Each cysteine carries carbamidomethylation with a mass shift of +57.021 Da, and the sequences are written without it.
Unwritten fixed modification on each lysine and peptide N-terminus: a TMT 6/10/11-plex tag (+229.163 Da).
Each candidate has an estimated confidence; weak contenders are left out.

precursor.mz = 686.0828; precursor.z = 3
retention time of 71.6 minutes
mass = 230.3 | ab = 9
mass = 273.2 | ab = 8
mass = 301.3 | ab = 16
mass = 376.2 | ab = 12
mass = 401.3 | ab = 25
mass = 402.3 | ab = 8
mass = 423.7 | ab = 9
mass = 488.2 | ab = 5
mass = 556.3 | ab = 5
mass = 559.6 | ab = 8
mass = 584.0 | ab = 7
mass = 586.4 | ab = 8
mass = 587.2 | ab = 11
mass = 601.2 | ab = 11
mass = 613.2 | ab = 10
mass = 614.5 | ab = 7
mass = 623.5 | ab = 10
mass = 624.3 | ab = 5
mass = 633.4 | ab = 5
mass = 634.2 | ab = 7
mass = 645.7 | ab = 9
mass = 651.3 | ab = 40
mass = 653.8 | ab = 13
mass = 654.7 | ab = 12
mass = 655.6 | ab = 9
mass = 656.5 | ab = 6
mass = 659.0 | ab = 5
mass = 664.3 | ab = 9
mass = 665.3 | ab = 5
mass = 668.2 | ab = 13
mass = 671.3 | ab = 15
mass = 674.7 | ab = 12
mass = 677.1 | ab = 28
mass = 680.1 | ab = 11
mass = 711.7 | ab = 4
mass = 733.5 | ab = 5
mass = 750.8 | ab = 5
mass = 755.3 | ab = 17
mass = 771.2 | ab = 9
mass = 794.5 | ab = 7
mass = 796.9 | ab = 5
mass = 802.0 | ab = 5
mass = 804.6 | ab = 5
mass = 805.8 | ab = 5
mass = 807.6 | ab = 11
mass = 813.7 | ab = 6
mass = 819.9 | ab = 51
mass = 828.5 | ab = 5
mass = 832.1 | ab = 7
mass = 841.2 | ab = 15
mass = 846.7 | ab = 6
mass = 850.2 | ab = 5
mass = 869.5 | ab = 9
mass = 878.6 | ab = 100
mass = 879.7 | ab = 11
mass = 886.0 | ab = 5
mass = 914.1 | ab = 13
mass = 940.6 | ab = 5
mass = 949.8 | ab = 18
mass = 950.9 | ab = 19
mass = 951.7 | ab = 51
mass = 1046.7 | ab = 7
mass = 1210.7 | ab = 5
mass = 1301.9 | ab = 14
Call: APASGAAPSAAELKK
Match probability: 99%
Elemental formula: C83[13C]12H161N20[15N]3O26; Precursor error: -1.5 ppm; Matched intensity: 39%; Protein match: Nascent polypeptide-associated complex subunit alpha (PAPYR_5623, A0ABQ8UHE0); Residues: 40-54; Observed mass: 2055.227 Da; Specificity: one end was not made by the enzyme; Residues the ladder does not order: P2-A3, P8-S9, A11-E12
Annotated peaks:
- y1, 376.2
- y2, 733.5
- y3, 846.7
- y5, 1046.7
- y6^2, 559.6
- y8, 1301.9
- y8^2, 651.3
- y12^2, 794.5
- y14^2, 878.6
- y14^3, 586.4
- b1, 301.3
- b4, 556.3
- b5, 613.2
- b7, 755.3
- b12, 1210.7
- b14^2, 841.2
- y14-18^2, 869.5
- b14-18^2, 832.1
- a1, 273.2
- precursor-18^3, 680.1

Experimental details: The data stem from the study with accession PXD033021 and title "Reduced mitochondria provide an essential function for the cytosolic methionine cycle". The specimen is from Paratrimastix pyriformis. The digesting enzyme was trypsin. For these measurements the instrument was Orbitrap Fusion and fragmentation was done by CID. Fragment masses are of low resolution, good to about 0.5 m/z.